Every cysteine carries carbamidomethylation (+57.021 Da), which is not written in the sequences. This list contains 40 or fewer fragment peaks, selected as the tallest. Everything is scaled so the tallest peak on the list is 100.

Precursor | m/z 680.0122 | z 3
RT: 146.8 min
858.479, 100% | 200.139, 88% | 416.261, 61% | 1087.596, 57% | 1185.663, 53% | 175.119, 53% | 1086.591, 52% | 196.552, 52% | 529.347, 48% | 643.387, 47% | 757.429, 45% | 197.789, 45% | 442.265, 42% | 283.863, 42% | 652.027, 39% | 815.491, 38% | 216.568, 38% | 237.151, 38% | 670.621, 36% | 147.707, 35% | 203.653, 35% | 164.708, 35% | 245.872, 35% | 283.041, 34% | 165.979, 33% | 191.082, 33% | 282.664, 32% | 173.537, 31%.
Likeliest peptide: NLDFDTFVDLTNNLQLR, 99%
Error: -1.0 ppm
Explained intensity: 47%
Bond coverage: 8 of 16
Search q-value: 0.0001
Measured neutral mass: 2037.015 Da
Marked peaks: 175.119 (y1); 416.261 (y3); 529.347 (y4); 643.387 (y5); 757.429 (y6); 858.479 (y7); 1086.591 (y9); 1185.663 (y10); 200.139 (a2); 1087.596 (y9 isotope)

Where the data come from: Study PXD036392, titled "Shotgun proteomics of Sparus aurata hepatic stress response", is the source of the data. The sample was obtained from Sparus aurata. Experimental condition: material: liver; trial: overcrowding; time: 54 days. The proteins underwent trypsin digestion. Instrument: Q Exactive.